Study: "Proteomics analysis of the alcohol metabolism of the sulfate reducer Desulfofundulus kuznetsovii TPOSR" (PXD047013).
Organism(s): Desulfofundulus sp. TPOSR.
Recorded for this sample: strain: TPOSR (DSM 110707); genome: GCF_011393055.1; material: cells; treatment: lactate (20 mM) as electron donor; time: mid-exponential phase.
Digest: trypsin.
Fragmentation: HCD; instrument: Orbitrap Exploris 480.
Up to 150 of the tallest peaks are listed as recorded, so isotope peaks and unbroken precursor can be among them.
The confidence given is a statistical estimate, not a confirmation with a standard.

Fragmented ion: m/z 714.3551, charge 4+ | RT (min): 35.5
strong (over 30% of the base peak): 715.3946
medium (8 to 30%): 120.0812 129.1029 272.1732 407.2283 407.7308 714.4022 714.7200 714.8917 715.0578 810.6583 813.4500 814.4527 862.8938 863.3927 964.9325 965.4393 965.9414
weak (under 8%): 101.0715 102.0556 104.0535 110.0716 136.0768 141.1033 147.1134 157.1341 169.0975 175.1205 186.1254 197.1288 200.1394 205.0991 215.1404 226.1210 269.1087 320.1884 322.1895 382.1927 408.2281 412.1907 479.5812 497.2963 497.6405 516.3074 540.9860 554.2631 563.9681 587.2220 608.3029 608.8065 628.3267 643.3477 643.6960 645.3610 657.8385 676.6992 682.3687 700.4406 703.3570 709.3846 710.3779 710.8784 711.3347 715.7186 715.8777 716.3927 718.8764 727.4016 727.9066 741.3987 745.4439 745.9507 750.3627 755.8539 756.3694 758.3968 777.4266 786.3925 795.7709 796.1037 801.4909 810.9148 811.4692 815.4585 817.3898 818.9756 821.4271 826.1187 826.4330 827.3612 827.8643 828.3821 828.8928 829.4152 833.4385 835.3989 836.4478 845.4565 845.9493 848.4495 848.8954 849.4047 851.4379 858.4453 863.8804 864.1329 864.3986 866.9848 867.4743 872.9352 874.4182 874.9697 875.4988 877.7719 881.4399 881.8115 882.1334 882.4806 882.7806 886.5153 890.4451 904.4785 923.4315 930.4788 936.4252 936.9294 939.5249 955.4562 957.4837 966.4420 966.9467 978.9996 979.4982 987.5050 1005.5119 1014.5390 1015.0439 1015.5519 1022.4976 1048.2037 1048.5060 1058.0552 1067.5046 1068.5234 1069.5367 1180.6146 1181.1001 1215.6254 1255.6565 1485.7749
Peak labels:
ion	m/z
y1 +K	147.1134
y5	516.3074
y6 +E	645.3610
y8 +PA	813.4500
y8(2+)	407.2283
b9	1067.5046
b14(2+)	827.3612
b15(2+) +A	862.8938
b16(2+) +F	936.4252
b17(2+) +G	964.9325
y1-H2O	129.1029
y6-NH3	628.3267
a2	205.0991
int. PAENAA	554.2631
Imm-Q	101.0715
Imm-E	102.0556
Imm-M	104.0535
Imm-H	110.0716
Imm-F	120.0812
Imm-Y	136.0768
y8(2+)+i	407.7308
y8+i	814.4527
y8+2i	815.4585
b14(2+)+i	827.8643
b15(2+)+i	863.3927
b16(2+)+i	936.9294
b17(2+)+i	965.4393
b17(2+)+2i	965.9414
b17(2+)+3i	966.4420
Peptide call: TMQGYHVLHPMGWDAFGLPAENAAIK (prob. 0.90)
PTMs: none; Precursor error: +6.4 ppm; Share of listed intensity explained: 32%; Backbone bonds with an ion: 9 of 25; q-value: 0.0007; Source protein: Leucine--tRNA ligase (leuS, A0A1M6FH36); Location: 116-141; Order taken from the database: T1-H9, P10-D14, P19-A20, N22-I25